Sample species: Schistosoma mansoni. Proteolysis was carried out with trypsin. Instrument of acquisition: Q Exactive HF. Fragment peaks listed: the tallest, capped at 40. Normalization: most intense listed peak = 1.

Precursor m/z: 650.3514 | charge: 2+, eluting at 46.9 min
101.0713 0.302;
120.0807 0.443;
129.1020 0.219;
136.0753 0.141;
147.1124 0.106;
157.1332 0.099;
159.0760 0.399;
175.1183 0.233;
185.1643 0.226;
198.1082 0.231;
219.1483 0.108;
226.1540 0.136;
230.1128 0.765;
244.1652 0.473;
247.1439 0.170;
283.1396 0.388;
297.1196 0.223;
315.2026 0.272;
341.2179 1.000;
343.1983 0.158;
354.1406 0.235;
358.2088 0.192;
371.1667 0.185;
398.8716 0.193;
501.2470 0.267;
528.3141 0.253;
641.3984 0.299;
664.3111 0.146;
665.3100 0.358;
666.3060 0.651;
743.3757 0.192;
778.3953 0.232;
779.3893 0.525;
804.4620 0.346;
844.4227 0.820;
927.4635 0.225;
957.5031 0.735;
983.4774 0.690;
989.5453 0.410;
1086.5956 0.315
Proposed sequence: TGAILTIEC[Carbamidomethyl]PPK - 99%
Elemental formula: C57H98N14O18S; Calculated mass: 1298.6904 Da; Precursor mass error: -1.7 ppm; Matched intensity: 41%; Backbone bonds with an ion: 9 of 11; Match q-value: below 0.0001; Taxon: Schistosoma mansoni; Neutral mass: 1298.688 Da; Residues the ladder does not order: T1-G2, I7-E8
Annotation:
mz,ion
147.1124,y1+
244.1652,y2+
341.2179,y3+
501.2470,y4+
743.3757,y6+
844.4227,y7+
957.5031,y8+
159.0760,b2+
230.1128,b3+
343.1983,b4+
129.1020,y1-H2O+
226.1540,y2-H2O+
315.2026,a4+
Probable co-eluting peptide: IVPGQYLAVNPK (2+, m/z 649.88): y3+ 358.2088, y5+ 528.3141, y6+ 641.3984, y7+ 804.4620, y9+ 989.5453, y10+ 1086.5956